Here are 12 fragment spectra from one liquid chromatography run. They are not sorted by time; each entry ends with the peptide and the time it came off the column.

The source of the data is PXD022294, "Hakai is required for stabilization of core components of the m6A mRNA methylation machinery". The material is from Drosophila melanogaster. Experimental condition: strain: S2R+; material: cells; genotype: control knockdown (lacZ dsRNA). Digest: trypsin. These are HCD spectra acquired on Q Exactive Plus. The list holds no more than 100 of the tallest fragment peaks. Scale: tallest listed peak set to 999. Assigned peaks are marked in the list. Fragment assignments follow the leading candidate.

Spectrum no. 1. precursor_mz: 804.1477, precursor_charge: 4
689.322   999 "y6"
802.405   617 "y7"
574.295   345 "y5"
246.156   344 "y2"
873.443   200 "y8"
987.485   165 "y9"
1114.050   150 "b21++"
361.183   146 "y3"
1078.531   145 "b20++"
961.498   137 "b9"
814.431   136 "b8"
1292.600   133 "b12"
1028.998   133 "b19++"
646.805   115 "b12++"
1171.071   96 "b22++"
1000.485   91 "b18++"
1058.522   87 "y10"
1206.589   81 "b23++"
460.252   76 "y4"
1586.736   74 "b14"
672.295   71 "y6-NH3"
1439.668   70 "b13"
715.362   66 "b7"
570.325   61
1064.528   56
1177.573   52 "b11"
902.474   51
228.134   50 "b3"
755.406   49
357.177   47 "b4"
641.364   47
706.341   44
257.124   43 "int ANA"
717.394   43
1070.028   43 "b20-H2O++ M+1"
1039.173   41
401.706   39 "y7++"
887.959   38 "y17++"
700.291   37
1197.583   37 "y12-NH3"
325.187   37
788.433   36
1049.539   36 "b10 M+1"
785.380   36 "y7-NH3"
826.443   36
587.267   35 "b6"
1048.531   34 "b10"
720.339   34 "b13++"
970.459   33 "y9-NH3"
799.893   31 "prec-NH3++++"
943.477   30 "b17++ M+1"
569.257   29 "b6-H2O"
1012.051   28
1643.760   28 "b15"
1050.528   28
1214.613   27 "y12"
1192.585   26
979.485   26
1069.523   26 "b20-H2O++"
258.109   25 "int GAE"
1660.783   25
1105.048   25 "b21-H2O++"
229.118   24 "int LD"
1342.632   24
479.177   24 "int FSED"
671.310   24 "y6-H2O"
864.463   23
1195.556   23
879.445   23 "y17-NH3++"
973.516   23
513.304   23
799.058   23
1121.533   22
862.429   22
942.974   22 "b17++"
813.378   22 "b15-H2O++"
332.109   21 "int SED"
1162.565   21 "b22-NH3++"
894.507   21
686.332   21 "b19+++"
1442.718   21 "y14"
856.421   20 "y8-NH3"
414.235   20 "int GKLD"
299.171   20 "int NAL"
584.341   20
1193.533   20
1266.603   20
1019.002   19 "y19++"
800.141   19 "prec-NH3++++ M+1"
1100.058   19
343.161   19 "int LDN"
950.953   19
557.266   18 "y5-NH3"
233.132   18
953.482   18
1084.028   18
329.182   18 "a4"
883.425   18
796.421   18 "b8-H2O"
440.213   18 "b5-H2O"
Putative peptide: VGAETEKVFSEDFFGKLDGVANALDNVDAR, probability 99%
tR = 212.1 min

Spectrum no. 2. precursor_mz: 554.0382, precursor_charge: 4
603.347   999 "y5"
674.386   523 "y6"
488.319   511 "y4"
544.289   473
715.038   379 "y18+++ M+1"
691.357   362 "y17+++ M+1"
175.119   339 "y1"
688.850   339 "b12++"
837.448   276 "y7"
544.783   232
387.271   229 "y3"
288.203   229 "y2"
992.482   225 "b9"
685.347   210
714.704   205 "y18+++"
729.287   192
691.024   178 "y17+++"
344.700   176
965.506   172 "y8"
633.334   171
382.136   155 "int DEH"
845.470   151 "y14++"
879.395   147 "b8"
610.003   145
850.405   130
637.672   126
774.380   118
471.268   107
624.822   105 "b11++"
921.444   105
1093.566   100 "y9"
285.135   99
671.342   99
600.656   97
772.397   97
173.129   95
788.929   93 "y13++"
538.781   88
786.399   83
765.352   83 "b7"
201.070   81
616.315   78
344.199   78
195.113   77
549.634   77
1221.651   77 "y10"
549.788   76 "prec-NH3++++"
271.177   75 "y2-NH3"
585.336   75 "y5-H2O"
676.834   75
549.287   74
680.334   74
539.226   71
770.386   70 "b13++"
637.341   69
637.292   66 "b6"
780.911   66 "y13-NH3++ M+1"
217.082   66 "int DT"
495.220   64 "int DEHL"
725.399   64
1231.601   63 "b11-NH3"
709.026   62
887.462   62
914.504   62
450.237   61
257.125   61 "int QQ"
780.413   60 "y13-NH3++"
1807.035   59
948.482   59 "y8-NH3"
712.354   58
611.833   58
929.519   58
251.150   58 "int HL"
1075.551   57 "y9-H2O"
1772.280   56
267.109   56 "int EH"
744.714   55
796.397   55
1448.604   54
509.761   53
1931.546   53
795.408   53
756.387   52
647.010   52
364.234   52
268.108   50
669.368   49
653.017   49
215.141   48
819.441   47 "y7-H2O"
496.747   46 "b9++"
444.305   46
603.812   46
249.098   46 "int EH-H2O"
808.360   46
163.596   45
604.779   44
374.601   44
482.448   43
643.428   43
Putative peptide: AADEHLQNLKQQYADTVLR, probability 99%
tR = 117.9 min

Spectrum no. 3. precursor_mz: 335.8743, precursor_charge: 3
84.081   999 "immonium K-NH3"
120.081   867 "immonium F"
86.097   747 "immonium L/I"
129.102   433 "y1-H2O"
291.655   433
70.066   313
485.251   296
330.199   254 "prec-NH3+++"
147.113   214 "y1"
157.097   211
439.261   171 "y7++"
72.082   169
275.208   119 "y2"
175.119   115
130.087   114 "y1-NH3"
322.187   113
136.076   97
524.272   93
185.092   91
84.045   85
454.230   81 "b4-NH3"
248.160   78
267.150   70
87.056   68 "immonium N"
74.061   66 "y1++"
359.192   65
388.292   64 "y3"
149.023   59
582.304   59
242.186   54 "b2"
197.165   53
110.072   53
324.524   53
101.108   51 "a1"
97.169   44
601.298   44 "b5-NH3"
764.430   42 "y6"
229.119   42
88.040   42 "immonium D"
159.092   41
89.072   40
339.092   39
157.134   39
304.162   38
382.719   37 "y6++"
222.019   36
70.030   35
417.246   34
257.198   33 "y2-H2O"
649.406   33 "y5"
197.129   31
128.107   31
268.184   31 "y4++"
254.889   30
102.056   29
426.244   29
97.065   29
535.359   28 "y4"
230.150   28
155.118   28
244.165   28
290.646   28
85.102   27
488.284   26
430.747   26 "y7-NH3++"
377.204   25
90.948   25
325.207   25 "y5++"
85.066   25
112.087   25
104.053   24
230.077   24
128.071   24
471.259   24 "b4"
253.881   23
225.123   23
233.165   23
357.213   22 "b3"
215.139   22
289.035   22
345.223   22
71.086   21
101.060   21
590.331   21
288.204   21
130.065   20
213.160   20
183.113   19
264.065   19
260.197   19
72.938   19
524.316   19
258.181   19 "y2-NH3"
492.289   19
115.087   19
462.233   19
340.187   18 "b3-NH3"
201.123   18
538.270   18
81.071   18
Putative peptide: KLDNFIKK, probability 99%
tR = 49.2 min

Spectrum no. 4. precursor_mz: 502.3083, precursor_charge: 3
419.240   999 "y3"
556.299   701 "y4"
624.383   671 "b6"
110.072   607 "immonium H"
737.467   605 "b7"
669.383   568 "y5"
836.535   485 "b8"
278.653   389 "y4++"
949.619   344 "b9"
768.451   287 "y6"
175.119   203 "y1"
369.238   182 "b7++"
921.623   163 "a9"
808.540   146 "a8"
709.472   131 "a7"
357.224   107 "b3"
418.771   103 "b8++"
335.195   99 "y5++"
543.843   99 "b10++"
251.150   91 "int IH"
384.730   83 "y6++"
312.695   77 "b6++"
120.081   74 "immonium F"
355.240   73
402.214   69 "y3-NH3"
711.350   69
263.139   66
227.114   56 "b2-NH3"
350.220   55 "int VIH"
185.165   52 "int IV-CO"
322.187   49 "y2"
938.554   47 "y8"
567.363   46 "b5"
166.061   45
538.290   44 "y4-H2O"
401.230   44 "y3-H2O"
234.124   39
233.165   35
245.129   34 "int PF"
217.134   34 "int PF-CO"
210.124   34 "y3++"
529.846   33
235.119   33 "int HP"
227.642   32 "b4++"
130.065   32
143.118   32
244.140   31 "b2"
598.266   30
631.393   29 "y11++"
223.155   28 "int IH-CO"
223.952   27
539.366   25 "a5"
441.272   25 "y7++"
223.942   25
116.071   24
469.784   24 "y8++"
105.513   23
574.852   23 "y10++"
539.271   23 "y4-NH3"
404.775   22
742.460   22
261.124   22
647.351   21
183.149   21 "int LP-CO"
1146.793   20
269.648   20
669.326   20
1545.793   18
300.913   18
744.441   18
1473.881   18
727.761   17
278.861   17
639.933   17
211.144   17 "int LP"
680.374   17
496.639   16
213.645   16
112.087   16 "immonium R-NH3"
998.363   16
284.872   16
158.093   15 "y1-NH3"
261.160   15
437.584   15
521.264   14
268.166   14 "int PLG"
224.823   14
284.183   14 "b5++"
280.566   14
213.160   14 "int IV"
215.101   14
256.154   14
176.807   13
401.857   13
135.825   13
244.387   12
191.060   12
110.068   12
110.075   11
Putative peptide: SRLPLGIVIHPFR, probability 99%
tR = 155.2 min

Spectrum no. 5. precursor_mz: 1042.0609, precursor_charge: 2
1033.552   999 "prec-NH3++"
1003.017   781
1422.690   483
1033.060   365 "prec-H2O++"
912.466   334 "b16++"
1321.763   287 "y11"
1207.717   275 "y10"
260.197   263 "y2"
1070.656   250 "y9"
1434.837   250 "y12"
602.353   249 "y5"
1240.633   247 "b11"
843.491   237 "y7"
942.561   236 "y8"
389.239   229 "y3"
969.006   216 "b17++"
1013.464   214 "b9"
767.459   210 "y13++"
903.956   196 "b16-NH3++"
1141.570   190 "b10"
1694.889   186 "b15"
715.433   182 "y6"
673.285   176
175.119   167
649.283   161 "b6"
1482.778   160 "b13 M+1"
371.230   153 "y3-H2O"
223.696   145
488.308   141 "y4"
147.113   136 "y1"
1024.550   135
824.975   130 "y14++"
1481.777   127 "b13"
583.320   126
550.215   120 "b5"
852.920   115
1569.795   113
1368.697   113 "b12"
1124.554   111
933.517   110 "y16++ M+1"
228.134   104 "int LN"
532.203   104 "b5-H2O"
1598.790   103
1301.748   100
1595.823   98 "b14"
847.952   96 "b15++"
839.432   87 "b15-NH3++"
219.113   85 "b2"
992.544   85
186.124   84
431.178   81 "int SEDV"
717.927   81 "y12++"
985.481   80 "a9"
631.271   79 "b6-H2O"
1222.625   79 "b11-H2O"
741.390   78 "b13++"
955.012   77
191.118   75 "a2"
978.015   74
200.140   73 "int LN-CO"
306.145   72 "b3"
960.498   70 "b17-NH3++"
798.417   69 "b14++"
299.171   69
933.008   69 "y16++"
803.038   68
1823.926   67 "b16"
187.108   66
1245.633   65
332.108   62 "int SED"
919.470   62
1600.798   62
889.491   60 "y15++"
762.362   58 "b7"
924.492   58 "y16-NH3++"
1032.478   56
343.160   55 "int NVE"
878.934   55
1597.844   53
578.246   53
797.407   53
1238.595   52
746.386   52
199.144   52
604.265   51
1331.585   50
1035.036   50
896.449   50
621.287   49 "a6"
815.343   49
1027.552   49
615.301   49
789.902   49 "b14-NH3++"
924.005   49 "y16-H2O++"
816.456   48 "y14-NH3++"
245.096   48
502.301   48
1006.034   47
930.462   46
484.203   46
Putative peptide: AFSEDVLNHKVQLNVELK, probability 99%
tR = 150.5 min

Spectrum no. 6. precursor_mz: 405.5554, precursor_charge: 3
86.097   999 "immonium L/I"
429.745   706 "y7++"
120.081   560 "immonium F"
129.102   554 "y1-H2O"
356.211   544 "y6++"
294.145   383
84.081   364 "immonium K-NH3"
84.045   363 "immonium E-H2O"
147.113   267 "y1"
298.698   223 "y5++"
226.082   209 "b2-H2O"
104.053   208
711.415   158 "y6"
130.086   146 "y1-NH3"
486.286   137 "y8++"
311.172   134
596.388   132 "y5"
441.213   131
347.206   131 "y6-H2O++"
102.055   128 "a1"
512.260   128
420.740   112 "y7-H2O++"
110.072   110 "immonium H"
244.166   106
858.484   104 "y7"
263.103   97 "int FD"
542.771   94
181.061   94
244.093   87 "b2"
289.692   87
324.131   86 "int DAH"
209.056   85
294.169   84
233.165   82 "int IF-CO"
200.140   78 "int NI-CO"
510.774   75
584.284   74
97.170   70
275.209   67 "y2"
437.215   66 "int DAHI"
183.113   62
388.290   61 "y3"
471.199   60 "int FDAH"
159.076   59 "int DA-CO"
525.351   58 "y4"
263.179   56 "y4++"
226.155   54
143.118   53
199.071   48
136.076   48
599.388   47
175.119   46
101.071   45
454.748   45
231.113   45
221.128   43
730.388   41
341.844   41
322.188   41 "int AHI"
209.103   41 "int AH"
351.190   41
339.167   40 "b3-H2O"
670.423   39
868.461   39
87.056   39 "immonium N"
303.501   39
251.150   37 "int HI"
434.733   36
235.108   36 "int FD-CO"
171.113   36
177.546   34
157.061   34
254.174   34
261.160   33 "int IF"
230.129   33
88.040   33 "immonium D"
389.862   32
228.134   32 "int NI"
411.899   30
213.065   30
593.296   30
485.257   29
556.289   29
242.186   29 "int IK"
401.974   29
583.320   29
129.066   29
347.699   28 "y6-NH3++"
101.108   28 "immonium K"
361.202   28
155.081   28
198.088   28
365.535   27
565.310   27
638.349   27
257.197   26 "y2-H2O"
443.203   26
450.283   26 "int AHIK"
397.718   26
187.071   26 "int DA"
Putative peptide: ENIFDAHIKK, probability 99%
tR = 77.8 min

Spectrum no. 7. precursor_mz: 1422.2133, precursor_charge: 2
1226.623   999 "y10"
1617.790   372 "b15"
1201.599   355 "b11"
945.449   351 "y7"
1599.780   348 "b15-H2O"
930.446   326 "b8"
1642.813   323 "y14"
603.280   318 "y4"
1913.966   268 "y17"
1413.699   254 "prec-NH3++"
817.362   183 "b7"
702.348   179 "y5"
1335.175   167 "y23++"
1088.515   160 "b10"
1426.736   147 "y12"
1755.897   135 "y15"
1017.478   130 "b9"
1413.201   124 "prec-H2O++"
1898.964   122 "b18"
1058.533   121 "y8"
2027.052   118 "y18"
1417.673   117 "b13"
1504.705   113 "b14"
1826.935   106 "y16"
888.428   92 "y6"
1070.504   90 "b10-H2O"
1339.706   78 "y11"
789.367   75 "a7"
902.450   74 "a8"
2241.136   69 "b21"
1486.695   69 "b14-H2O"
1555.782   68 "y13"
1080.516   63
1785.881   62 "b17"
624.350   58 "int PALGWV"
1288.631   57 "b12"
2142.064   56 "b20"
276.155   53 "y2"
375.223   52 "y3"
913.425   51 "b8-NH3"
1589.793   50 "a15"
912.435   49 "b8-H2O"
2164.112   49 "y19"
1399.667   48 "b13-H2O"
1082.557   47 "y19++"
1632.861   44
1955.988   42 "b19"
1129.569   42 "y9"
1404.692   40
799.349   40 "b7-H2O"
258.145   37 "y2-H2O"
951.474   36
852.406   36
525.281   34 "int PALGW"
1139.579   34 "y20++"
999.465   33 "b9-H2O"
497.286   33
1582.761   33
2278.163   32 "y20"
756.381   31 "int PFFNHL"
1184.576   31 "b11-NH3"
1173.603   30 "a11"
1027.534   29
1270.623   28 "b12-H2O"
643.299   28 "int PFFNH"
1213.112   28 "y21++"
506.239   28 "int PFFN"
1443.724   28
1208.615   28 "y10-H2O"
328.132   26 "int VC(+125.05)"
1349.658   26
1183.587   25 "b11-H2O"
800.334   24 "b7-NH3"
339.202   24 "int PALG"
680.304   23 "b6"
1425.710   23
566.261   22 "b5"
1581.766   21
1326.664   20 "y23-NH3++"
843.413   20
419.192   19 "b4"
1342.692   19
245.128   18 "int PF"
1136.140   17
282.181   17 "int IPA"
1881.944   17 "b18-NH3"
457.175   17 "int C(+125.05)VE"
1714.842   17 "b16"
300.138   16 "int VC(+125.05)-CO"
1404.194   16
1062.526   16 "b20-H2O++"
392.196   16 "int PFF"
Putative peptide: SSPFFNHLSAISESIPALGWVC(+125.05)VEK, probability 99%
tR = 214.7 min

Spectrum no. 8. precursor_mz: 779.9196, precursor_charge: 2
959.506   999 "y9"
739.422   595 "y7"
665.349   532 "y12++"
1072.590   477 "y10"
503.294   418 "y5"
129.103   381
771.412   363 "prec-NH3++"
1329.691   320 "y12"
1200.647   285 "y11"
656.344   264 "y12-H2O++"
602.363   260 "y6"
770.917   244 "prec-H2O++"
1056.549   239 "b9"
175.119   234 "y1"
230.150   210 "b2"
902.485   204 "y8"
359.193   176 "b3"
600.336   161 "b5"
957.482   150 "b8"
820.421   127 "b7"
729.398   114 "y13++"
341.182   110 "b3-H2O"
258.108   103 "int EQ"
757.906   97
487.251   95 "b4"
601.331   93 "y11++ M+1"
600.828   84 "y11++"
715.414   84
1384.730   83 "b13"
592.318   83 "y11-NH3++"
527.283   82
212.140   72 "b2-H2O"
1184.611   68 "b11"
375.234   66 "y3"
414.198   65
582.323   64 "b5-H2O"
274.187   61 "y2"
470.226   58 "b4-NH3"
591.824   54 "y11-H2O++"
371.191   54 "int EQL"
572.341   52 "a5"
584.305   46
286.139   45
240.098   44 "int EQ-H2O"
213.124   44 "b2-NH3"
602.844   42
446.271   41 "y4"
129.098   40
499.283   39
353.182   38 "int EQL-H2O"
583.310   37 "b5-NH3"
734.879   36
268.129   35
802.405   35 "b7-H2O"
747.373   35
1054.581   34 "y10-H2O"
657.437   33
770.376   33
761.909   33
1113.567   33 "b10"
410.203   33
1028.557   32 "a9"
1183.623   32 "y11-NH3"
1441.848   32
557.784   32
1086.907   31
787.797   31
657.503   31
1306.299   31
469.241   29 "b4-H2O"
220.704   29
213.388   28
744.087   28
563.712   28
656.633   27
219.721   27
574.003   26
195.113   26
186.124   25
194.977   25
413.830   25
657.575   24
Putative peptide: TKEQLGYHVGATVR, probability 99%
tR = 63.3 min

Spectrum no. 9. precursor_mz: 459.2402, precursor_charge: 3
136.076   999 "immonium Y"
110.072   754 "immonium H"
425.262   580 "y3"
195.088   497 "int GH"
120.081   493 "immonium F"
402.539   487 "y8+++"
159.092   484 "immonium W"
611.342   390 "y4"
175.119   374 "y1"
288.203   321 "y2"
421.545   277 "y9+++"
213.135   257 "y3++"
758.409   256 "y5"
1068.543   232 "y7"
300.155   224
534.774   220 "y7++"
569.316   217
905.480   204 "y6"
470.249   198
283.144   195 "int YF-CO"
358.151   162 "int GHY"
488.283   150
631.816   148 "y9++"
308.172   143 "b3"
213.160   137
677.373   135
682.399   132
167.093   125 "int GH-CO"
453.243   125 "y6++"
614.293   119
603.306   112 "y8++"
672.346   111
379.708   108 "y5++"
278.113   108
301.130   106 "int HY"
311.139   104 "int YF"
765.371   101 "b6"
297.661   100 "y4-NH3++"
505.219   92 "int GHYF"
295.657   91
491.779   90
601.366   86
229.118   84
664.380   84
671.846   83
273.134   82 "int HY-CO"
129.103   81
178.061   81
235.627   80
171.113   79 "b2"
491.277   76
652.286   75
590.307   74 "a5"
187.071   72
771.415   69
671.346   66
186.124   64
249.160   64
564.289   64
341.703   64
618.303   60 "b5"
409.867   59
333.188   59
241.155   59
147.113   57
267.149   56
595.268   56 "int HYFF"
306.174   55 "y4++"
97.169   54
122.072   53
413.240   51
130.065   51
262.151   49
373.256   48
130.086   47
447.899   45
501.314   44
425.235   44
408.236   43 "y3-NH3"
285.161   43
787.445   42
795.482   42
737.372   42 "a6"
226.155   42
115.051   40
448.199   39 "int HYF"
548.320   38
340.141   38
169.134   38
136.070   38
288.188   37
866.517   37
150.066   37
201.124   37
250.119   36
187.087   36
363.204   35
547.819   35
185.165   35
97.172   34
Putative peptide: IGHYFFWHLR, probability 99%
Looks chimeric with: GGYIDALIVHASR/3 at m/z 457.92, with b2 115.05, y2 262.15, b3 278.11, y3 333.19, y4 470.25, y5 569.32, y6 682.40, y7 795.48, y8 866.52
tR = 138.8 min

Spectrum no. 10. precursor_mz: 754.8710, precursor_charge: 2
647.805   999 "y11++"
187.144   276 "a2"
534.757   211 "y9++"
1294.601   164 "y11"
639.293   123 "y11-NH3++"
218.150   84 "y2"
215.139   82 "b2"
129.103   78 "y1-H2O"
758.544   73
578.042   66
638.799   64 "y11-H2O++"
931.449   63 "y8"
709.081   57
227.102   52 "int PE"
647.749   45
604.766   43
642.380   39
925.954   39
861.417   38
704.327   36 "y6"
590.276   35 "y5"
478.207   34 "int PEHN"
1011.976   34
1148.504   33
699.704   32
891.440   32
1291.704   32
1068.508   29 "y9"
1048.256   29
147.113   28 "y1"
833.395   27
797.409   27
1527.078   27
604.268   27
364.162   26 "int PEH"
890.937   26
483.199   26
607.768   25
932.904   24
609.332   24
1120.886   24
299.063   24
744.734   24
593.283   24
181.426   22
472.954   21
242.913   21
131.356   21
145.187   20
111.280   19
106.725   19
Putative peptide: TIPEHNLNQEDAK, probability 99%
tR = 47.5 min

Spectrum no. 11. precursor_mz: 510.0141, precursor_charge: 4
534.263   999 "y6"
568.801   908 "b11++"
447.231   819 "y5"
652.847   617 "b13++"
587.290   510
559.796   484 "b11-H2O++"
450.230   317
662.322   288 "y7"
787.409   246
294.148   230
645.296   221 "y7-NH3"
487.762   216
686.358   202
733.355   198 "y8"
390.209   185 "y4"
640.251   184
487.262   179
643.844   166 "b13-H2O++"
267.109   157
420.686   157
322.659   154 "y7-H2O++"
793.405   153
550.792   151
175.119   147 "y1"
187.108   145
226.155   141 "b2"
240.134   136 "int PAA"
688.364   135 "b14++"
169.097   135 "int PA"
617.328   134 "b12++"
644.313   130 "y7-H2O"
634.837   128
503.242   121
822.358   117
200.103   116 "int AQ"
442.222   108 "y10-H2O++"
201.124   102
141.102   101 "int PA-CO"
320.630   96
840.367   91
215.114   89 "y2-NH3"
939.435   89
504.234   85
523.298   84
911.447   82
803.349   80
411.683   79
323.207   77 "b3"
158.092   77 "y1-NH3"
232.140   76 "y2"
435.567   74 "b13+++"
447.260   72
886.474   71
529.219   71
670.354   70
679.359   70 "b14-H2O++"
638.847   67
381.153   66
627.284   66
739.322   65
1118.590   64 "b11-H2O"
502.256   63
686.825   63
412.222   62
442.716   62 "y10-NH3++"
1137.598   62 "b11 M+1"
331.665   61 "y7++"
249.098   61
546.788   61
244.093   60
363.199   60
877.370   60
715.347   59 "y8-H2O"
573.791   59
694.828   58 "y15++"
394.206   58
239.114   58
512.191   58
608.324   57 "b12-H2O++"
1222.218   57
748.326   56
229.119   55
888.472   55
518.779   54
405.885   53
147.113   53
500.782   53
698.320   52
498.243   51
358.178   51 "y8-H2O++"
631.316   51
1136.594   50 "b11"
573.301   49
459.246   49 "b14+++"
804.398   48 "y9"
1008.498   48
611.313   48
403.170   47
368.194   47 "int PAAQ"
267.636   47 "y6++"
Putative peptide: KPPKPTDSPSTPAAQSGGTGR, probability 99%
tR = 33.7 min

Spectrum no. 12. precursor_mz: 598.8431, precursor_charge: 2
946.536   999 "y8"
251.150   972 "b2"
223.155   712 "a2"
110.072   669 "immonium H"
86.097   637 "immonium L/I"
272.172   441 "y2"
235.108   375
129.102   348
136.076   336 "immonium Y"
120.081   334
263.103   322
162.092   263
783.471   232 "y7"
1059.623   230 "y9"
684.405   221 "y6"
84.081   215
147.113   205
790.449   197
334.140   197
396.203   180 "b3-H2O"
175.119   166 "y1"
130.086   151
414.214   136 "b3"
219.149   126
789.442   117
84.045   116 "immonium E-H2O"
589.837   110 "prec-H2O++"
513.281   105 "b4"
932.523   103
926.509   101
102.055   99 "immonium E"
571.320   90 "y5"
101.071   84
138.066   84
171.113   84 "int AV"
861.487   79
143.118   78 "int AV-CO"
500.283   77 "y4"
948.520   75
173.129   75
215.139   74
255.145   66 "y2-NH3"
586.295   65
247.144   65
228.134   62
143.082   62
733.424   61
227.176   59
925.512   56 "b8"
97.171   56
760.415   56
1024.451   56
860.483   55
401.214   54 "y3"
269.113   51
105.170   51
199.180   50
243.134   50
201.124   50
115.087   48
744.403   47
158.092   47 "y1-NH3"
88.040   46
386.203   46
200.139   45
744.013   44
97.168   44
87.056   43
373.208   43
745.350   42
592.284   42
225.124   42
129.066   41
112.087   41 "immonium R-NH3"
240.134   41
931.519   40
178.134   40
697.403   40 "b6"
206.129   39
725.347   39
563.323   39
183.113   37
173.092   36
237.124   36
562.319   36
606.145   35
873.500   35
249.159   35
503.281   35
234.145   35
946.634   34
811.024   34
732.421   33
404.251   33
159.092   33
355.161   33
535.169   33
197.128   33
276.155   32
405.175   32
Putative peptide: HLYVLAVEPR, probability 99%
Looks chimeric with: DFAAGGISAAVSK/2 at m/z 597.31, with y1 147.11, y2 234.15, b2 263.10, b3 334.14, y4 404.25, b4 405.18, y6 562.32, y8 732.42, y9 789.44, y10 860.48, y11 931.52
tR = 110.1 min